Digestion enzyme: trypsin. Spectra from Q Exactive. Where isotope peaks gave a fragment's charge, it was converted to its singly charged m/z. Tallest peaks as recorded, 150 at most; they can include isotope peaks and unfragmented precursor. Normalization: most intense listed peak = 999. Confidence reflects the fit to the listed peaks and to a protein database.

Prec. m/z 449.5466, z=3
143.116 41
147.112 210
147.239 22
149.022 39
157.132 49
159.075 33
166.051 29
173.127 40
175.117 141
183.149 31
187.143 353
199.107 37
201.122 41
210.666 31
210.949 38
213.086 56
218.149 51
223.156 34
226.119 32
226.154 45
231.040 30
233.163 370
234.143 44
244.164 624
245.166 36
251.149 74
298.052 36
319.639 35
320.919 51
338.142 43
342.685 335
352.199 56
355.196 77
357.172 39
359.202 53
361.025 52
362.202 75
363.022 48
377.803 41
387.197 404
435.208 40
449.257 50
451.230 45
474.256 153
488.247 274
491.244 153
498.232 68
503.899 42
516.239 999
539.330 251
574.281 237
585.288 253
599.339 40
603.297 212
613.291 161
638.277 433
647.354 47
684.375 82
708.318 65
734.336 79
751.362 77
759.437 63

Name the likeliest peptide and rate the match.
- RTEEPMETEPK (confidence 99%)

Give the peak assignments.
147.112 y1, 226.154 y2-H2O, 244.164 y2, 245.166 y2 13C, 355.196 y3-H2O, 359.202 a3, 387.197 b3, 474.256 y4, 488.247 a4, 498.232 b4-H2O, 516.239 b4, 585.288 y5-H2O, 603.297 y5, 613.291 b5, 734.336 y6

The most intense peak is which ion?
The peak at m/z 516.239 is the ion b4, which here means the first 4 residues (RTEE), charge 1+.

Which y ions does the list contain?
y1, y2, y4, y5 and y6.

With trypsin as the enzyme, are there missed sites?
The number of missed sites is 1: after R1.

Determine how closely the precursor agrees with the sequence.
Calculated m/z: 449.5467; error: -0.3 ppm.